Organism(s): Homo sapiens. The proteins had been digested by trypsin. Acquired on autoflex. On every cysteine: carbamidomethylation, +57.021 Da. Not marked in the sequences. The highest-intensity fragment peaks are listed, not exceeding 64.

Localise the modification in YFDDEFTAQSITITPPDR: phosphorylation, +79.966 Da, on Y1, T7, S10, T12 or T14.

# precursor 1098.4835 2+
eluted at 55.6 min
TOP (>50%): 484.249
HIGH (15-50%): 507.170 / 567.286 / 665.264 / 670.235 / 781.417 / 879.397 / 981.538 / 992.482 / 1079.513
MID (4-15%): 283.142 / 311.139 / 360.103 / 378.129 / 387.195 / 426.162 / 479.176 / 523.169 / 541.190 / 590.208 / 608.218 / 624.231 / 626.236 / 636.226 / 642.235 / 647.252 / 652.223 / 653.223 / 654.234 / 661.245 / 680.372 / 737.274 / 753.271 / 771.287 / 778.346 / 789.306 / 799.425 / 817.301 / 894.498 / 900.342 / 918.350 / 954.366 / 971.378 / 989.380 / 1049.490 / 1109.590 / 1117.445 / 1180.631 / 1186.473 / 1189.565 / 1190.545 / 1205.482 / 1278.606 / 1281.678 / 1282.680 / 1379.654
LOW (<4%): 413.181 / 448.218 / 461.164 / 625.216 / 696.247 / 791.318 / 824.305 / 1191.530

The modification must be on T14, not on T12, to fit y5 at 665.264 and y6 at 778.346. The evidence from y5 at 665.264, y7 at 879.397 and y8 at 992.482 fits T14 and not S10. For y7 at 879.397, y8 at 992.482 and y9 at 1079.513, T14 gives a match and placement on T7 gives none. Position of the modification: T14. Written out: YFDDEFTAQSITIT(+79.97)PPDR.

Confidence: 0.99
Ion assignments:
387.195  y3 +PDR
484.249  y4 +P
665.264  y5 +T(+79.97)
778.346  y6 +I
879.397  y7 +T
992.482  y8 +I
1079.513  y9 +S
1278.606  y11 +AQ
1379.654  y12 +T
311.139  b2 +YF
426.162  b3 +D
541.190  b4 +D
670.235  b5 +E
817.301  b6 +F
918.350  b7 +T
989.380  b8 +A
1117.445  b9 +Q
567.286  y5-H3PO4
647.252  y5-H2O
680.372  y6-H3PO4
781.417  y7-H3PO4
894.498  y8-H3PO4
981.538  y9-H3PO4
1109.590  y10-H3PO4
1189.565  y10-H2O
1190.545  y10-NH3
1180.631  y11-H3PO4
1281.678  y12-H3PO4
652.223  b5-H2O
900.342  b7-H2O
971.378  b8-H2O
1186.473  b10-H2O
283.142  a2
642.235  a5
789.306  a6
1049.490  precursor-H3PO4 2+
360.103  int. DDE
378.129  int. FDD
448.218  int. FTAQ
507.170  int. FDDE
1282.680  y12-H3PO4 isotope